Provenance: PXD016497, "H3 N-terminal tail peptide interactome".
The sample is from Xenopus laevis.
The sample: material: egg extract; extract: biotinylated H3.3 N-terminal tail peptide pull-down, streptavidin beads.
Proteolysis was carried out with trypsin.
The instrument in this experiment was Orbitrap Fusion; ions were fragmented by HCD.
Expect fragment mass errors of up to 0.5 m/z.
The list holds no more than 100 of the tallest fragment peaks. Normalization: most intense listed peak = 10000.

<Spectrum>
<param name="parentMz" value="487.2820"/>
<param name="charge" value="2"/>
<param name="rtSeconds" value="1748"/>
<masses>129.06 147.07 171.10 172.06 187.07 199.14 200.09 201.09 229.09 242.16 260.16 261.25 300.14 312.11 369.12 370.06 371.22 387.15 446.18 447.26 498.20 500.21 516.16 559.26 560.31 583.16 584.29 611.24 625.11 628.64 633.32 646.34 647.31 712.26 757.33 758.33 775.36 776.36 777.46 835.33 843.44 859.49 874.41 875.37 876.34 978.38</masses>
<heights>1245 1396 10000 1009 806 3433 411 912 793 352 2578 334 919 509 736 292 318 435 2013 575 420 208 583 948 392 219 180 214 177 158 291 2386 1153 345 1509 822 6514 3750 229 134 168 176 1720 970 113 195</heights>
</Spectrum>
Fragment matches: y1-H2O (129.06), y1 (147.07), a2 (171.10), b2 (199.14), y2-H2O (242.16), y2 (260.16), a3 (300.14), y3-H2O (371.22), a4 (387.15), y4 (446.18), y4+i (447.26), a5 (500.21), y5 (559.26), y5+i (560.31), y6 (646.34), y6+i (647.31), y7-H2O (757.33), y7 (775.36), y7+i (776.36), y8 (874.41), y8+i (875.37)
Likeliest peptide: VVESIGELK [0.99]
PTMs: none | Formula: C43H76N10O15 | Calculated mass: 972.5492 Da | Precursor mass error: +0.3 ppm | Bonds covered: 7 of 8